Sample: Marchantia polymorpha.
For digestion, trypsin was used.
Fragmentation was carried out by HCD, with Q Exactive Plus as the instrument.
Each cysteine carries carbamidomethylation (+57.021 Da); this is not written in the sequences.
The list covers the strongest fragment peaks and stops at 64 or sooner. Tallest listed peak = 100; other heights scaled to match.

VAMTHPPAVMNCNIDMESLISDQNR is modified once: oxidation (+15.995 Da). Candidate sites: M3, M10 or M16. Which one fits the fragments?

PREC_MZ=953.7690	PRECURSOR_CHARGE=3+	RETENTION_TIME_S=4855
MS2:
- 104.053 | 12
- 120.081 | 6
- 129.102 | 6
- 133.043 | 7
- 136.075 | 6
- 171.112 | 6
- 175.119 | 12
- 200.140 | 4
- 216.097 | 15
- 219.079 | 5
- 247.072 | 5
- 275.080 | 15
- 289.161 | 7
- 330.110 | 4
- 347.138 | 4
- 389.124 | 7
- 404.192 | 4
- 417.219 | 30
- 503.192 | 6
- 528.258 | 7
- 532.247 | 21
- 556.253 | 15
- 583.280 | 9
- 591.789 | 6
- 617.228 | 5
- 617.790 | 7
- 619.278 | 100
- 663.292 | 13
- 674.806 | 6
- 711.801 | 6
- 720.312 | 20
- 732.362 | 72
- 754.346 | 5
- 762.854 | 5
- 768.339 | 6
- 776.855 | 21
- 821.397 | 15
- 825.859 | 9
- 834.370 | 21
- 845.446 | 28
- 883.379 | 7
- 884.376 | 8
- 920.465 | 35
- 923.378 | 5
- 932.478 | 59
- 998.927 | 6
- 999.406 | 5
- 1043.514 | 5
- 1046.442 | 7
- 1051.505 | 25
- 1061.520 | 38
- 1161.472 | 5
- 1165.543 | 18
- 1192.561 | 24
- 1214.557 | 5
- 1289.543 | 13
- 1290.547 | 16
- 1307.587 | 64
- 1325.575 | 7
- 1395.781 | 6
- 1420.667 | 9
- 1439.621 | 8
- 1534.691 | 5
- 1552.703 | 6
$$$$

VAM(ox)THPPAVMNCNIDMESLISDQNR, modified at M3. Evidence: b5 at 556.253, b8 at 821.397 and b9 at 920.465. Fits M3. Does not fit M10. The fragment evidence, b9 at 920.465, b10 at 1051.505 and y11 at 1307.587, agrees with M3 but not with M16.

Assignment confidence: 0.99
Fragment assignments:
* 175.12 = y1 +R
* 289.16 = y2 +N
* 417.22 = y3 +Q
* 532.25 = y4 +D
* 619.28 = y5 +S
* 732.36 = y6 +I
* 845.45 = y7 +L
* 932.48 = y8 +S
* 1061.52 = y9 +E
* 1192.56 = y10 +M
* 1307.59 = y11 +D
* 1420.67 = y12 +I
* 171.11 = b2 +VA
* 556.25 = b5 +M(ox)TH
* 821.40 = b8 +PPA
* 920.47 = b9 +V
* 1051.51 = b10 +M
* 1165.54 = b11 +N
* 583.28 = b11^2
* 1325.58 = b12 +C
* 663.29 = b12^2
* 1439.62 = b13 +N
* 720.31 = b13^2
* 1552.70 = b14 +I
* 776.86 = b14^2
* 834.37 = b15^2 +D
* 1043.51 = y9-H2O
* 711.80 = b13-NH3^2
* 768.34 = b14-NH3^2
* 825.86 = b15-NH3^2
* 998.93 = b18-H2O^2
* 999.41 = b18-NH3^2
* 528.26 = a5
* 219.08 = internal-AM(ox)
* 275.08 = internal-NC
* 389.12 = internal-NCN
* 503.19 = internal-CNID
* 104.05 = imm M
* 133.04 = imm C(cam)